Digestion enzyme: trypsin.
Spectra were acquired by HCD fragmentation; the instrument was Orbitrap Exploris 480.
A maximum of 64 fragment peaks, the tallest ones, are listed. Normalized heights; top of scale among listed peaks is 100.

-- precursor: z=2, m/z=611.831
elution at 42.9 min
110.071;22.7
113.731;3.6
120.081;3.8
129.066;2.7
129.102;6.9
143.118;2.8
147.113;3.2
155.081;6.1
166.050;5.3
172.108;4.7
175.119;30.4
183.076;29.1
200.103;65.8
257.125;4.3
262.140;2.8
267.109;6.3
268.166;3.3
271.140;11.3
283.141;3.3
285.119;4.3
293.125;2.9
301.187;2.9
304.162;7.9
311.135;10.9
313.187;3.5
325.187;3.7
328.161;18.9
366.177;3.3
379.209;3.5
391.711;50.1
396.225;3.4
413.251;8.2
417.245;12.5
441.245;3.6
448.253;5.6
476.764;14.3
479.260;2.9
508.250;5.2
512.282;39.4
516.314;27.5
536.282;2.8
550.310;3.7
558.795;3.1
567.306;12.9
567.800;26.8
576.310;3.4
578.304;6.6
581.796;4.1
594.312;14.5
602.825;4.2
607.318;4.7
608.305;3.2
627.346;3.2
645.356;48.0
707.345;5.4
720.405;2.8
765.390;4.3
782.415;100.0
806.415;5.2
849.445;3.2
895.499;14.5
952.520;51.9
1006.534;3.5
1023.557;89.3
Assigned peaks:
y1 +R 175.119
y2 +E 304.162
y3 +I 417.245
y4 +V 516.314
y5 +E 645.356
y6 +H 782.415
y6^2 391.711
y7 +I 895.499
y7^2 448.253
y8 +G 952.520
y8^2 476.764
y9 +A 1023.557
y9^2 512.282
y10^2 +Q 576.310
b2 +AQ 200.103
b3 +A 271.140
b4 +G 328.161
b5 +I 441.245
b6 +H 578.304
b7 +E 707.345
b8 +V 806.415
y5-H2O 627.346
y6-NH3 765.390
y9-NH3 1006.534
y10-H2O^2 567.306
y10-NH3^2 567.800
b2-NH3 183.076
b4-NH3 311.135
a2 172.108
a5 413.251
a6 550.310
prec-H2O^2 602.825
int(AG) 129.066
int(QAG) 257.125
int(HE) 267.109
int(HEV) 366.177
int(AGIH) 379.209
int(IHEV) 479.260
imm(H) 110.071
Interpretation: AQAGIHEVIER, probability 0.99
PTMs: none | Explained intensity: 88% | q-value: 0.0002 | Neutral mass: 1221.647 Da | Stretches of unproven order: none